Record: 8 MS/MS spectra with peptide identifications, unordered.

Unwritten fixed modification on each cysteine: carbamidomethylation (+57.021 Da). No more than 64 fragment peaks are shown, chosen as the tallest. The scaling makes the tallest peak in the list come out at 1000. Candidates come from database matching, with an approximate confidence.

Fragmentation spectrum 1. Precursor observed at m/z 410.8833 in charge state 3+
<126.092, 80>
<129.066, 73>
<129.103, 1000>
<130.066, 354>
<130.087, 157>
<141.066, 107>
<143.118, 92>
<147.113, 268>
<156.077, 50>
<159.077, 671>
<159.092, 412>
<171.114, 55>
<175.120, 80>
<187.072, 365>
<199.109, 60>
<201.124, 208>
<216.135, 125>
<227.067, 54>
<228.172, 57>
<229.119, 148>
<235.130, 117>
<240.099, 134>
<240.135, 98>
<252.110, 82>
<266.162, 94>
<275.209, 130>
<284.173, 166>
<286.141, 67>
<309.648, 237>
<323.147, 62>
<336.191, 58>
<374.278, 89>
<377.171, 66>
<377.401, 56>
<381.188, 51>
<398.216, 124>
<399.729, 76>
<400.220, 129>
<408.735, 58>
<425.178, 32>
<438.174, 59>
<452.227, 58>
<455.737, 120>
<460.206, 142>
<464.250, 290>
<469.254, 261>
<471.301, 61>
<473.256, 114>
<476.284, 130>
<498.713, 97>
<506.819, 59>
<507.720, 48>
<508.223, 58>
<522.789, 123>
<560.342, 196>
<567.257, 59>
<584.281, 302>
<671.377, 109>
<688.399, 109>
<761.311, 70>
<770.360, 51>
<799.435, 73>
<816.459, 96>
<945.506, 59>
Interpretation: DAVEQQGEVKK
Certainty: almost certain
Monoisotopic mass: 1229.6252 Da
Mass error: +2.3 ppm
Bond coverage: 8 of 10
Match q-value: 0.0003
Stretches of unproven order: D1-A2, G7-E8
Peak identities: y1-H2O at 129.10, y1-NH3 at 130.09, y1 at 147.11, a2 at 159.08, b2 at 187.07, y2 at 275.21, b3 at 286.14, y6-NH3(2+) at 336.19, y3 at 374.28, y7-H2O(2+) at 399.73, y7-NH3(2+) at 400.22, y7(2+) at 408.74, y8-H2O(2+) at 464.25, y8(2+) at 473.26, y9(2+) at 522.79, y5 at 560.34, y6-NH3 at 671.38, y6 at 688.40, y7-NH3 at 799.44, y7 at 816.46, y8 at 945.51

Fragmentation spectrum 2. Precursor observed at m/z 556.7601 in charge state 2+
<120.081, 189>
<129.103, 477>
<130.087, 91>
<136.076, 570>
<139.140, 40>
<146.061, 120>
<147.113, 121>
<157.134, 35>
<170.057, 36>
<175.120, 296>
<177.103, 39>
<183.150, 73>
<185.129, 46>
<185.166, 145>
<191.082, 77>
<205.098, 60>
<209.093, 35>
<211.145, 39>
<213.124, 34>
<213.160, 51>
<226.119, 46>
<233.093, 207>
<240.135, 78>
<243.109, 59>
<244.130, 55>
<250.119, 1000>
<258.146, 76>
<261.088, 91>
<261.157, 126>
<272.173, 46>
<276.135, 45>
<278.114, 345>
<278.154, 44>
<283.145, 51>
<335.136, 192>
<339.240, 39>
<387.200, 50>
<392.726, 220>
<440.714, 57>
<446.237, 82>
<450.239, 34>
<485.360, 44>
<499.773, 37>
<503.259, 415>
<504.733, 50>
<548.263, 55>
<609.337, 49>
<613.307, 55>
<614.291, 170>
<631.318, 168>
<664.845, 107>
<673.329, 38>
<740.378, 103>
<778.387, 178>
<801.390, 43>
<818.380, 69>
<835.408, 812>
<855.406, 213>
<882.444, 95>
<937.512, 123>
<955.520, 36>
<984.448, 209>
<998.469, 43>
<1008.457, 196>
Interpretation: NYGFQGGQNK
Certainty: almost certain
Monoisotopic mass: 1111.5047 Da
Mass error: +0.9 ppm
Bond coverage: 8 of 9
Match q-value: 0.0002
Stretches of unproven order: G7-Q8
Peak identities: imm. F at 120.08, y1-H2O at 129.10, y1-NH3 at 130.09, imm. Y at 136.08, y1 at 147.11, GF-CO internal at 177.10, GF internal at 205.10, QN internal at 243.11, y2-NH3 at 244.13, a2 at 250.12, b2-NH3 at 261.09, y2 at 261.16, FQ internal at 276.14, b2 at 278.11, b3 at 335.14, y4 at 446.24, y5 at 503.26, y6-NH3 at 614.29, y6 at 631.32, y7 at 778.39, y8-NH3 at 818.38, y8 at 835.41, y9 at 998.47

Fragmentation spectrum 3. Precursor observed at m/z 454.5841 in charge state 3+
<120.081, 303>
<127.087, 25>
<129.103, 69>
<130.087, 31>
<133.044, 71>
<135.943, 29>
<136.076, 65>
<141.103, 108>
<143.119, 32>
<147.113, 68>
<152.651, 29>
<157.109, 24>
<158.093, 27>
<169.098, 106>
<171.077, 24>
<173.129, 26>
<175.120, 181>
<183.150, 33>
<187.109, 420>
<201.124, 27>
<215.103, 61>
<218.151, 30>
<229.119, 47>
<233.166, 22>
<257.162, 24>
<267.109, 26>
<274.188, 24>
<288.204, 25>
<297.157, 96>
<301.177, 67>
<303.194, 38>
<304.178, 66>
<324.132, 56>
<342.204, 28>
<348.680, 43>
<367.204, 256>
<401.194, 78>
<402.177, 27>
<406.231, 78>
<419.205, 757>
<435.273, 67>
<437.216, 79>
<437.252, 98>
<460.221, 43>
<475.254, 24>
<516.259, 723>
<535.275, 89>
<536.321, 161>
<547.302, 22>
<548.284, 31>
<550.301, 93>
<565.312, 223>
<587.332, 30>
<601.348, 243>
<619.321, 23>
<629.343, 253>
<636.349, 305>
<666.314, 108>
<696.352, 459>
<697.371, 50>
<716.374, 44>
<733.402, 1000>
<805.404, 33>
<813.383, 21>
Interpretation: RFDPIPAQYVR
Certainty: almost certain
Monoisotopic mass: 1360.7252 Da
Mass error: +3.9 ppm
Bond coverage: 9 of 10
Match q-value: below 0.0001
Stretches of unproven order: R1-F2
Peak identities: imm. F at 120.08, imm. Y at 136.08, PA-CO internal at 141.10, y1-H2O at 157.11, y1-NH3 at 158.09, PA internal at 169.10, y1 at 175.12, y2-NH3 at 257.16, y2 at 274.19, PAQ internal at 297.16, b2 at 304.18, y6(2+) at 367.20, b3-H2O at 401.19, b3-NH3 at 402.18, b3 at 419.21, y3 at 437.25, PAQY internal at 460.22, b4 at 516.26, y4-H2O at 547.30, y4-NH3 at 548.28, y4 at 565.31, a5 at 601.35, y5-NH3 at 619.32, b5 at 629.34, y5 at 636.35, y6-NH3 at 716.37, y6 at 733.40

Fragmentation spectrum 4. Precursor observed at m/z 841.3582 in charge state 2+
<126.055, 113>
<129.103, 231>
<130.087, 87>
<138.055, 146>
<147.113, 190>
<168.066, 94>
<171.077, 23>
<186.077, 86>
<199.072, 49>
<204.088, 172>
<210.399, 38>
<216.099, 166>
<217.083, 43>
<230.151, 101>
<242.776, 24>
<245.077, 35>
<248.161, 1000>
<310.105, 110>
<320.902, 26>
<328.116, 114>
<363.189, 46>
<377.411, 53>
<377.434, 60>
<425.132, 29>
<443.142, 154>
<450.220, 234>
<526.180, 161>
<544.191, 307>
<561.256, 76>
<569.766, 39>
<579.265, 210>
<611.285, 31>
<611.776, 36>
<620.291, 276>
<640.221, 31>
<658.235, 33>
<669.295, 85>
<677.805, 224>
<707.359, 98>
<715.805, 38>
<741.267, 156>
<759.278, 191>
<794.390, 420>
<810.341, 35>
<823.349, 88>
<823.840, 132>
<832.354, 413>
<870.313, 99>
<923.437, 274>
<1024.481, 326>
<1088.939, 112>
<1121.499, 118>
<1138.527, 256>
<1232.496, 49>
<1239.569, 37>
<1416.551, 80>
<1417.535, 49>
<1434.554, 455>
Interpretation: [-17.0265]-QSEDTNTESKESDTK
Certainty: almost certain
Monoisotopic mass: 1680.6962 Da
Mass error: +3.3 ppm
Bond coverage: 13 of 14
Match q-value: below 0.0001
Stretches of unproven order: Q1-S2
Peak identities: y1-H2O at 129.10, y1-NH3 at 130.09, y1 at 147.11, a2 at 171.08, b2 at 199.07, TN internal at 216.10, SE internal at 217.08, y2-H2O at 230.15, ED internal at 245.08, y2 at 248.16, b3-H2O at 310.11, b3 at 328.12, y3 at 363.19, b4-H2O at 425.13, b4 at 443.14, y4 at 450.22, b5-H2O at 526.18, b5 at 544.19, y5-H2O at 561.26, y10(2+) at 569.77, y5 at 579.27, y11-H2O(2+) at 611.29, y11-NH3(2+) at 611.78, y11(2+) at 620.29, b6-H2O at 640.22, b6 at 658.24, y12-NH3(2+) at 669.30, y12(2+) at 677.81, y6 at 707.36, b7-H2O at 741.27, b7 at 759.28, y7 at 794.39, precursor-H2O(2+) at 832.35, b8-H2O at 870.31, y8 at 923.44, y9 at 1024.48, y10-NH3 at 1121.50, y10 at 1138.53, b11 at 1232.50, y11 at 1239.57, b13-H2O at 1416.55, b13-NH3 at 1417.54, b13 at 1434.55

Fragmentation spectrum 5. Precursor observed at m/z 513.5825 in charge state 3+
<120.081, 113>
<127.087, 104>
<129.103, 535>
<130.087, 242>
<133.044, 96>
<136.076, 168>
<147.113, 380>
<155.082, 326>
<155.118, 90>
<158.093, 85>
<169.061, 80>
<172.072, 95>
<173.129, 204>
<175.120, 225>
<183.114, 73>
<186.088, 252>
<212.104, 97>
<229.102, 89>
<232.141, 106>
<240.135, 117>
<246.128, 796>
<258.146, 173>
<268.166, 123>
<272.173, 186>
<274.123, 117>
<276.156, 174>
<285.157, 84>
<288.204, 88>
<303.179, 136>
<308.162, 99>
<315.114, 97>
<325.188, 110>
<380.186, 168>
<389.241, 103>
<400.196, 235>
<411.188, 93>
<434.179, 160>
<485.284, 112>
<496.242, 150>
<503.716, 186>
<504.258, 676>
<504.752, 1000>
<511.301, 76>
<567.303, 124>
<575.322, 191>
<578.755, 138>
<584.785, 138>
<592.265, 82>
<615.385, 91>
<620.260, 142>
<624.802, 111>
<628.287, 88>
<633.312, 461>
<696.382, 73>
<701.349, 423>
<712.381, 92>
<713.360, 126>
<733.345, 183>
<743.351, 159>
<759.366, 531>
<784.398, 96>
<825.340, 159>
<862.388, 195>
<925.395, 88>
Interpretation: CLPPSEAASDNHLK
Certainty: highly likely
Monoisotopic mass: 1537.7195 Da
Mass error: +4.0 ppm
Bond coverage: 6 of 13
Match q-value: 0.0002
Stretches of unproven order: C1-L2, P4-A7, S9-D10, N11-L13
Peak identities: y1-H2O at 129.10, y1-NH3 at 130.09, a1 at 133.04, y1 at 147.11, a2 at 246.13, b2 at 274.12, PPSE internal at 411.19, y4 at 511.30, y11(2+) at 584.79, y12-NH3(2+) at 624.80, y12(2+) at 633.31, y6 at 713.36, y7 at 784.40

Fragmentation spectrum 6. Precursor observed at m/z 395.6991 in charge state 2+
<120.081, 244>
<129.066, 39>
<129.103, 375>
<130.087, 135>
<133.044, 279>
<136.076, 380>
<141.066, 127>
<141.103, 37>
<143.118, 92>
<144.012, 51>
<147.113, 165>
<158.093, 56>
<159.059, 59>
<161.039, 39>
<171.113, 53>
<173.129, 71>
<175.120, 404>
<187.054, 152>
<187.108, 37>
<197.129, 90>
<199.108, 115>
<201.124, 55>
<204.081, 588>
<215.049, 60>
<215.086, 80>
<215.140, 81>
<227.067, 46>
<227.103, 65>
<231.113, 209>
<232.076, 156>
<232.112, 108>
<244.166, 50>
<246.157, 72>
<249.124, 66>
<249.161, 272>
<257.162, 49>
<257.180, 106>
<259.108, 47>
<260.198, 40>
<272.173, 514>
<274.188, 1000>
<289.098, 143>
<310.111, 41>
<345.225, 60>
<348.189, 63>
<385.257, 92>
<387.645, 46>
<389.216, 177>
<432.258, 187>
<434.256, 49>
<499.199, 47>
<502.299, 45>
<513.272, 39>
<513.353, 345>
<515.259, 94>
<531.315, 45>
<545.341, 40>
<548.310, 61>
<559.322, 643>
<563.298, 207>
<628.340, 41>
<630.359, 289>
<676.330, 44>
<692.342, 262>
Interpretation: CAGIDVR
Certainty: almost certain
Monoisotopic mass: 789.3803 Da
Mass error: +4.2 ppm
Bond coverage: 6 of 6
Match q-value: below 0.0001
Stretches of unproven order: none
Peak identities: a1 at 133.04, y1-NH3 at 158.09, y1 at 175.12, a2 at 204.08, b2 at 232.08, y2-NH3 at 257.16, y2 at 274.19, b3 at 289.10, y3 at 389.22, b5-H2O at 499.20, y4 at 502.30, y5 at 559.32, y6 at 630.36

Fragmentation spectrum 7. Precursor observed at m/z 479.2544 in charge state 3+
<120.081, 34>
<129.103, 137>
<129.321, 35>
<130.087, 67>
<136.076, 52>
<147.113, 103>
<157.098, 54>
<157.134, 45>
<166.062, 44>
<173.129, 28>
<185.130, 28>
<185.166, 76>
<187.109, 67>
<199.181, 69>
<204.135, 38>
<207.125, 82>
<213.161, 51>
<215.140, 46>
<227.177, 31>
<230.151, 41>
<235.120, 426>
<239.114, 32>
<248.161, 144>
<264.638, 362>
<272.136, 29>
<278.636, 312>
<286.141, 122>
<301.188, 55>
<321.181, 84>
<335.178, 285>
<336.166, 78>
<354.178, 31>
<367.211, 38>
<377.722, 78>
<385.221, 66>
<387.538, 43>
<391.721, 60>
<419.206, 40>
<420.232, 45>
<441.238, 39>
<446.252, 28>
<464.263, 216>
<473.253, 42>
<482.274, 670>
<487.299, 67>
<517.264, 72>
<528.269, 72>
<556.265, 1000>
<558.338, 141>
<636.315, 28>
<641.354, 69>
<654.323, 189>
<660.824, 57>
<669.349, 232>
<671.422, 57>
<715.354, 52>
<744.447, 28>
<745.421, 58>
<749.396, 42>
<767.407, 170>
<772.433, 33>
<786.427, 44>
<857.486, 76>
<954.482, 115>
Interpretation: DRFHLLGDPHTK
Certainty: almost certain
Monoisotopic mass: 1434.7368 Da
Mass error: +3.2 ppm
Bond coverage: 10 of 11
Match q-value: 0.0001
Stretches of unproven order: D1-R2
Peak identities: imm. F at 120.08, y1-H2O at 129.10, y1-NH3 at 130.09, y1 at 147.11, LL-CO internal at 199.18, PH-CO internal at 207.13, LL internal at 227.18, y2-H2O at 230.15, PH internal at 235.12, HT internal at 239.11, y2 at 248.16, b2 at 272.14, b4(2+) at 278.64, LGD internal at 286.14, b5(2+) at 335.18, PHT internal at 336.17, y3-H2O at 367.21, y3 at 385.22, b6(2+) at 391.72, b3 at 419.21, b7(2+) at 420.23, RFH internal at 441.24, y4-H2O at 464.26, precursor-H2O(3+) at 473.25, y4 at 482.27, b9-H2O(2+) at 517.26, a4 at 528.27, b4 at 556.27, y6-H2O at 636.32, a5 at 641.35, y6 at 654.32, b5 at 669.35, y7-H2O at 749.40, y7 at 767.41, b8 at 954.48

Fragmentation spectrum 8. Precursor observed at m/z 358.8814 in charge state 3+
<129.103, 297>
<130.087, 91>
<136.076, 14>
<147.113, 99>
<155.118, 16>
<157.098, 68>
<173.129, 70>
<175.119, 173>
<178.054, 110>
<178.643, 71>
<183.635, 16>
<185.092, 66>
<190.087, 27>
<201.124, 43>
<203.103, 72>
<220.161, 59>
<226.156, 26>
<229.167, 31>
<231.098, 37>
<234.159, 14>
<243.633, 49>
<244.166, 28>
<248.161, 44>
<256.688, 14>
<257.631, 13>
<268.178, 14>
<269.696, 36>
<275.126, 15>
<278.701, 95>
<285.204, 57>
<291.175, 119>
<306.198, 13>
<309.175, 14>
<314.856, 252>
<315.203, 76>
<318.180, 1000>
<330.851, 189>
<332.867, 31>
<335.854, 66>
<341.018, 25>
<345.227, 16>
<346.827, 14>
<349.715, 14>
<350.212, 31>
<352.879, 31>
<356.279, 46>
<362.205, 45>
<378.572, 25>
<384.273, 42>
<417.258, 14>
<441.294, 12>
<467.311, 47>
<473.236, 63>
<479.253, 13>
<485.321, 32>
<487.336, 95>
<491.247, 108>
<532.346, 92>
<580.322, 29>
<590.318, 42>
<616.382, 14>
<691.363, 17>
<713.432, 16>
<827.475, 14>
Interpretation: RKVTVENTK
Certainty: almost certain
Monoisotopic mass: 1073.6193 Da
Mass error: +2.8 ppm
Bond coverage: 7 of 8
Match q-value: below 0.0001
Stretches of unproven order: R1-K2
Peak identities: y1-H2O at 129.10, y1-NH3 at 130.09, y1 at 147.11, b3-H2O(2+) at 183.64, b4-H2O(2+) at 234.16, y2 at 248.16, b2-NH3 at 268.18, b2 at 285.20, precursor-H2O(3+) at 352.88, a3 at 356.28, y3 at 362.21, b3 at 384.27, b4-H2O at 467.31, y4-H2O at 473.24, b4 at 485.32, y4 at 491.25, y5 at 590.32, y6 at 691.36, b6 at 713.43, b7 at 827.48

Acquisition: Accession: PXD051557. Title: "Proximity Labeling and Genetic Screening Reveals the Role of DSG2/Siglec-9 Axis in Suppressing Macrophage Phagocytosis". The sample was prepared from Homo sapiens. A375 cells labeled with Siglec-9-APEX2-Fc or mutant bait (biotin-phenol/H2O2), lysed, biotinylated proteins enriched on streptavidin beads, on-bead trypsin digestion, C18 StageTip desalting; label-free LC-MS/MS on Q Exactive. The sample: strain: A375 melanoma cell line; material: cells; extract: streptavidin enrichment of biotinylated proteins. The digest was prepared with trypsin. Fragmentation was carried out by HCD, with Q Exactive as the instrument.